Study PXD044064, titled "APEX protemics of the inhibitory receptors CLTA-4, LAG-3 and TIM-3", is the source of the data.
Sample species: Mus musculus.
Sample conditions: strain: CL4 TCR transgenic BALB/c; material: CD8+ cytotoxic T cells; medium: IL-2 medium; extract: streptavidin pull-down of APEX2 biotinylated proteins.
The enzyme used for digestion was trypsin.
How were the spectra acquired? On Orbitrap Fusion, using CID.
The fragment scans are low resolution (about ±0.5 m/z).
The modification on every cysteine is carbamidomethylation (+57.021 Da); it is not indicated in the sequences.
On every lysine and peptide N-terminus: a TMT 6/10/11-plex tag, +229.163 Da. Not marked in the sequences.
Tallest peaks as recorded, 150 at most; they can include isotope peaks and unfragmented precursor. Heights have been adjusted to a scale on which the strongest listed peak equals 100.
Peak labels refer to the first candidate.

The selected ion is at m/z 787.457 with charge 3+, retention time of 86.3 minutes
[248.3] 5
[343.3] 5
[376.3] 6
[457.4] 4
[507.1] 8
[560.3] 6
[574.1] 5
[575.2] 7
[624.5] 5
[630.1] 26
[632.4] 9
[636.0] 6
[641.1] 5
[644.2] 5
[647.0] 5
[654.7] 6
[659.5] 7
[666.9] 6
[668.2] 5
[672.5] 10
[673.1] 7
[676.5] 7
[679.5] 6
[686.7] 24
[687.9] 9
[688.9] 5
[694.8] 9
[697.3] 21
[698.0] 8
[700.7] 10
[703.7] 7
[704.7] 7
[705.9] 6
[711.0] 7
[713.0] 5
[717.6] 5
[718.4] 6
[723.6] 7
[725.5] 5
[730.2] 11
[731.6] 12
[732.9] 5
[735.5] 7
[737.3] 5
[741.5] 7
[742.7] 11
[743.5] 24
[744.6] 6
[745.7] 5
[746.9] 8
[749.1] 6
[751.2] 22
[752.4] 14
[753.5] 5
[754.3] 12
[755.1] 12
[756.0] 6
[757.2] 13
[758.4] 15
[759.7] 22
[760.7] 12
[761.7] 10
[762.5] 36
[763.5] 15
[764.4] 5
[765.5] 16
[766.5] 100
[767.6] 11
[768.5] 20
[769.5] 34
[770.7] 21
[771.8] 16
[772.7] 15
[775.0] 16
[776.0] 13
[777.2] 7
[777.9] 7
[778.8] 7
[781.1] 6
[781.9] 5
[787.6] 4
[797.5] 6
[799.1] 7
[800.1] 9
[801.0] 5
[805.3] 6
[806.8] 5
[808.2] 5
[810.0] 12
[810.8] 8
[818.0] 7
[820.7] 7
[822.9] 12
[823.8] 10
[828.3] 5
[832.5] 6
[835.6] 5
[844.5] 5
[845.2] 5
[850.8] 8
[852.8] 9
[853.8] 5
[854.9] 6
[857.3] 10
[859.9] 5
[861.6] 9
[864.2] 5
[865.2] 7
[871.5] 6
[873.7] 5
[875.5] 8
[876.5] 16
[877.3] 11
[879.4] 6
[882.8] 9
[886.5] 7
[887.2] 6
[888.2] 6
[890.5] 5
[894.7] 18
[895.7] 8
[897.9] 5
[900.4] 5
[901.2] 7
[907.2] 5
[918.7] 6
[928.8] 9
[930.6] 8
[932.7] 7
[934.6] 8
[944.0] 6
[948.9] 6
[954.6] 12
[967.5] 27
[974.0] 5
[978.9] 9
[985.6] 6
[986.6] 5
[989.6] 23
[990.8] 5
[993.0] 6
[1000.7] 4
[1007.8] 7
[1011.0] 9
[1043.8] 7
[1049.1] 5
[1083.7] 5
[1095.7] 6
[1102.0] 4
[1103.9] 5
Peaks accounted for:
376.3,y1 +K
762.5,y5
876.5,y6 +N
989.6,y7 +I
697.3,y11++
810.0,y13++ +PQ
343.3,b1 +I
967.5,b7
630.1,b10++ +PGH
686.7,b11++ +I
800.1,b13++ +IN
763.5,y5 M+1
877.3,y6 M+1
Possible peptides: {"IALQSPQPGHIINPASMK": 0.98}
Chemical formula: C100[13C]8H180N26[15N]2O28S; Backbone bonds with an ion: 8 of 17; Source protein: Proliferation marker protein Ki-67 (Mki67, E9PVX6); Location: 1821-1838; Species: Mus musculus; Observed mass: 2359.349 Da